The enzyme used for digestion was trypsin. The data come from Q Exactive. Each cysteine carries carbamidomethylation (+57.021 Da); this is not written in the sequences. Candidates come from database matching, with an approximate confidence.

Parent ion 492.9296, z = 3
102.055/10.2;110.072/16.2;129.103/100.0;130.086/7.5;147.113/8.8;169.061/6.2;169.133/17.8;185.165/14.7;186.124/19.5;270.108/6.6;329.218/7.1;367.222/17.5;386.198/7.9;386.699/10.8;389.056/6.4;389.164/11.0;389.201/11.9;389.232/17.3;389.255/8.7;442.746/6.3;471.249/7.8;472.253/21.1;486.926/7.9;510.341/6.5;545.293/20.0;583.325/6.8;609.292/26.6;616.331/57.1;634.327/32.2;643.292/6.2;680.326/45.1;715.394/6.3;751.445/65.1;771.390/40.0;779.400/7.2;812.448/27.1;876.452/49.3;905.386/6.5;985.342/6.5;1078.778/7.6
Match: EGTGKKPVATDM[Oxidation]VK (confidence 0.90)
PTMs: oxidation on M12
Chemical formula: C62H109N17O22S
Calculated mass: 1475.7654 Da
Error: +1.1 ppm
Intensity explained: 51%
Cleavages seen: 5 of 13
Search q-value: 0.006
Residues whose order the peaks leave open: E1-K6, T10-V13
Fragment matches:
a1 102.06
y1-H2O 129.10
y1-NH3 130.09
y1 147.11
b2-H2O 169.06
b3-H2O 270.11
y3-CH4SO 329.22
p-H2O³⁺ 486.93
y5-CH4SO 545.29
b6-H2O 583.33
y5 609.29
y6-CH4SO 616.33
y6 680.33
y7 779.40
y8-CH4SO 812.45
y8 876.45